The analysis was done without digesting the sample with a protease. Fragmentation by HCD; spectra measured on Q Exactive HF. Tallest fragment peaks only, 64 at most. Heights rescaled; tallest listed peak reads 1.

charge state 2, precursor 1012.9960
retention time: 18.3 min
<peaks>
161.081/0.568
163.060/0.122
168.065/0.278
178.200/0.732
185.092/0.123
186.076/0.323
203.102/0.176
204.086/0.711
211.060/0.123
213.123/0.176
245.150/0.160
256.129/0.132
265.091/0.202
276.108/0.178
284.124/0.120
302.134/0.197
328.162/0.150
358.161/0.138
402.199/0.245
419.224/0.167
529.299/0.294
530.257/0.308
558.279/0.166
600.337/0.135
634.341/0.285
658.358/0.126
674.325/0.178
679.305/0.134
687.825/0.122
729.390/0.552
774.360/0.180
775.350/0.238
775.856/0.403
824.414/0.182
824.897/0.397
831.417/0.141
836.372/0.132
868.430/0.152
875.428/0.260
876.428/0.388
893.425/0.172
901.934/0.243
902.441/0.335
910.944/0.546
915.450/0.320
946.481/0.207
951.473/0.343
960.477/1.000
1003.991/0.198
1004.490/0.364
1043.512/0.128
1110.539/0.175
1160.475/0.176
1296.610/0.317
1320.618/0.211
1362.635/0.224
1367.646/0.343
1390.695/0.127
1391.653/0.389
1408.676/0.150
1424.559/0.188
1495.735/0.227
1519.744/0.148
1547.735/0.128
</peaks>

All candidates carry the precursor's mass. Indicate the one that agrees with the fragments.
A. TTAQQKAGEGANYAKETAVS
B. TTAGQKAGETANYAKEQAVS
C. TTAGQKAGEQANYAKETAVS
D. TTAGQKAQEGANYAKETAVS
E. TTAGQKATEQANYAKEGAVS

Candidate A.

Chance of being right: 0.99
Fragment annotation: y6 at 634.34, y11 at 1110.54, y13 at 1296.61, y14 at 1367.65, y15 at 1495.74, y17²⁺ at 876.43, b2 at 203.10, b4 at 402.20, b5 at 530.26, b6 at 658.36, b7 at 729.39, b9 at 915.45, b11 at 1043.51, b13 at 1320.62, b14 at 1391.65, b15 at 1519.74, b16²⁺ at 824.90, b17²⁺ at 875.43, b18²⁺ at 910.94, b19²⁺ at 960.48, b2-H2O at 185.09, b3-H2O at 256.13, b14-NH3²⁺ at 687.83, b18-H2O²⁺ at 901.93, b19-H2O²⁺ at 951.47, precursor-H2O²⁺ at 1003.99, precursor-NH3²⁺ at 1004.49, internal-ETA-H2O at 284.12, internal-ETA at 302.13, internal-AQQ at 328.16, b18-H2O²⁺ M+1 at 902.44